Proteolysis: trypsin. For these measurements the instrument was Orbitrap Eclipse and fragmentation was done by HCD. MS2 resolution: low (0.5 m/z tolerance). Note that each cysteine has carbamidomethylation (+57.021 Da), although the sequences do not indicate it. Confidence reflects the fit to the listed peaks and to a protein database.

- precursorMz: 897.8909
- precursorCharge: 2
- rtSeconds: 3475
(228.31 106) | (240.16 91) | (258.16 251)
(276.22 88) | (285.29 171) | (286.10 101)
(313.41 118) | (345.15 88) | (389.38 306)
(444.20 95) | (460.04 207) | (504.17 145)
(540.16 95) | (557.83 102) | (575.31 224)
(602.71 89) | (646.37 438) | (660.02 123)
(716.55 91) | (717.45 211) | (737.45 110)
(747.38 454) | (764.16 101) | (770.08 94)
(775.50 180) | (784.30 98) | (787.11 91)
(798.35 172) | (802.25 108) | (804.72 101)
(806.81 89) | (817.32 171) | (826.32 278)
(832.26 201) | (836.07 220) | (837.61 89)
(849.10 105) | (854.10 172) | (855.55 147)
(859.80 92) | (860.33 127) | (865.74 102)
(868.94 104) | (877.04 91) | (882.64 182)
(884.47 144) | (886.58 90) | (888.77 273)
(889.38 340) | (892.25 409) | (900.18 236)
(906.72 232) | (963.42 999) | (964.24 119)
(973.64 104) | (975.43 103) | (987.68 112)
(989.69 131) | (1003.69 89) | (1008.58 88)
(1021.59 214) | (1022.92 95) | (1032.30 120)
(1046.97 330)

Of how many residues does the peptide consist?
The peptide is 15 residues long.

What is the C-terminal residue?
That is lysine (K).

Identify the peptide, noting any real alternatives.
WDSDAAWGMDRVEEK
Match probability: 0.99

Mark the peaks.
963.42 (y8), 747.38 (y13^2), 646.37 (b6), 389.38 (b3), 906.72 (y7), 575.31 (b5), 832.26 (b7), 775.50 (y6), 504.17 (b4 or y4), 964.24 (y8 isotope), 276.22 (y2)

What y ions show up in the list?
y2, y6, y7, y8 and y13.

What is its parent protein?
ADP-ribosylation factor GTPase-activating protein 2 (Arfgap2, Q99K28), residues 372 to 386.

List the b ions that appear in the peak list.
b3, b5, b6 and b7.

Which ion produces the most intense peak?
The peak at m/z 963.42 is assigned to y8, which represents the last 8 residues (GMDRVEEK), charge 1+.